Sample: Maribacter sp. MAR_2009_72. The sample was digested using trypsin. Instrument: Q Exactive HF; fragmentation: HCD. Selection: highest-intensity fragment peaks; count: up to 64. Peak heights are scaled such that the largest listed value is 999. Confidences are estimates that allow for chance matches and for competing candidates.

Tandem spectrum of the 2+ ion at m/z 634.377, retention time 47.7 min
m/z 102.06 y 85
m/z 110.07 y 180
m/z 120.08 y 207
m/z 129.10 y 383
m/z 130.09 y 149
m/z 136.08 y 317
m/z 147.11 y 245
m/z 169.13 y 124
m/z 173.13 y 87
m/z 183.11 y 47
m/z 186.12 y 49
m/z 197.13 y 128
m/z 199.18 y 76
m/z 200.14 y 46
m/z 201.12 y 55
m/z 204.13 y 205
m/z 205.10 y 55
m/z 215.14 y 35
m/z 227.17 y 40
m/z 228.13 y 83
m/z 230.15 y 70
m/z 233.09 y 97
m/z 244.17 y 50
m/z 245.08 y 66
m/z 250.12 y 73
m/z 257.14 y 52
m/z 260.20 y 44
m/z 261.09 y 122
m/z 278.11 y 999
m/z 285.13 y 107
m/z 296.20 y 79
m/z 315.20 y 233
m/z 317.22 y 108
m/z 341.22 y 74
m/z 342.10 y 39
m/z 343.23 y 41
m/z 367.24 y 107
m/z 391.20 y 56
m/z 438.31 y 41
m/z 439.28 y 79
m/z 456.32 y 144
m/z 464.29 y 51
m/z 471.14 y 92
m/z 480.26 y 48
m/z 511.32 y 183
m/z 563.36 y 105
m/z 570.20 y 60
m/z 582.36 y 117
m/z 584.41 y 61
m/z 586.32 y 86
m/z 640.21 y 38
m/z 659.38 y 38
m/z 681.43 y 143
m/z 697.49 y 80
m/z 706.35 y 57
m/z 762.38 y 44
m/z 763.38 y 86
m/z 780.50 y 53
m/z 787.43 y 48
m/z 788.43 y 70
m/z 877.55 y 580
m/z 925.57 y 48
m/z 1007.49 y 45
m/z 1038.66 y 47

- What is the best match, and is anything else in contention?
  YNIPVVAPVPAK
Confidence in the match: 99%

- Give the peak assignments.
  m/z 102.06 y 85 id unknown
m/z 110.07 y 180 id unknown
m/z 120.08 y 207 id unknown
m/z 129.10 y 383 id y1-H2O
m/z 130.09 y 149 id y1-NH3
m/z 136.08 y 317 id imm(Y)
m/z 147.11 y 245 id y1
m/z 169.13 y 124 id int(PV-CO)
m/z 173.13 y 87 id unknown
m/z 183.11 y 47 id unknown
m/z 186.12 y 49 id unknown
m/z 197.13 y 128 id int(PV)
m/z 199.18 y 76 id unknown
m/z 200.14 y 46 id y2-H2O
m/z 201.12 y 55 id y2-NH3
m/z 204.13 y 205 id unknown
m/z 205.10 y 55 id unknown
m/z 215.14 y 35 id unknown
m/z 227.17 y 40 id unknown
m/z 228.13 y 83 id int(NI)
m/z 230.15 y 70 id unknown
m/z 233.09 y 97 id unknown
m/z 244.17 y 50 id unknown
m/z 245.08 y 66 id unknown
m/z 250.12 y 73 id a2
m/z 257.14 y 52 id unknown
m/z 260.20 y 44 id unknown
m/z 261.09 y 122 id b2-NH3
m/z 278.11 y 999 id b2
m/z 285.13 y 107 id unknown
m/z 296.20 y 79 id int(PVV)
m/z 315.20 y 233 id y3
m/z 317.22 y 108 id unknown
m/z 341.22 y 74 id y7++
m/z 342.10 y 39 id unknown
m/z 343.23 y 41 id unknown
m/z 367.24 y 107 id int(PVVA)
m/z 391.20 y 56 id b3
m/z 438.31 y 41 id unknown
m/z 439.28 y 79 id y9++
m/z 456.32 y 144 id unknown
m/z 464.29 y 51 id int(PVVAP)
m/z 471.14 y 92 id unknown
m/z 480.26 y 48 id unknown
m/z 511.32 y 183 id y5
m/z 563.36 y 105 id int(PVVAPV)
m/z 570.20 y 60 id unknown
m/z 582.36 y 117 id y6
m/z 584.41 y 61 id unknown
m/z 586.32 y 86 id unknown
m/z 640.21 y 38 id unknown
m/z 659.38 y 38 id unknown
m/z 681.43 y 143 id y7
m/z 697.49 y 80 id unknown
m/z 706.35 y 57 id unknown
m/z 762.38 y 44 id unknown
m/z 763.38 y 86 id unknown
m/z 780.50 y 53 id y8
m/z 787.43 y 48 id unknown
m/z 788.43 y 70 id unknown
m/z 877.55 y 580 id y9
m/z 925.57 y 48 id unknown
m/z 1007.49 y 45 id unknown
m/z 1038.66 y 47 id unknown

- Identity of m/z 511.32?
  m/z 511.32 is identified as y5, representing the last 5 residues (PVPAK), charge 1+.